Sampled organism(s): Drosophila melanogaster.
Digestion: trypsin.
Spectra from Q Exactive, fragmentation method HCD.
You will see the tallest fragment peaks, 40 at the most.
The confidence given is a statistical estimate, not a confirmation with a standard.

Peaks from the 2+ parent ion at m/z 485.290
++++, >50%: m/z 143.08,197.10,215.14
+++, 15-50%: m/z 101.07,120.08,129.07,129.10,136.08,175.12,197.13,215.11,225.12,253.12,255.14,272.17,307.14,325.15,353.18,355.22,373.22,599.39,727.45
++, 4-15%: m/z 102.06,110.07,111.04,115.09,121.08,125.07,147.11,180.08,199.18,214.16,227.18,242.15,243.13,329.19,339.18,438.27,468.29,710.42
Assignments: 175.12 [y1], 272.17 [y2], 373.22 [y3], 599.39 [y5], 727.45 [y6], 243.13 [b2], 255.14 [y2-NH3], 468.29 [y4-H2O], 710.42 [y6-NH3], 355.22 [y6-H2O²⁺], 225.12 [b2-H2O], 353.18 [b3-H2O], 102.06 [a1], 215.14 [a2], 101.07 [immonium Q]
Call: EIQILTPR - 99%
Modifications: none | Elemental formula: C43H76N12O13 | Explained intensity: 42% | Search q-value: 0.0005 | Protein: FACT complex subunit Ssrp1 (Ssrp, Q05344) | Position in protein: 204-211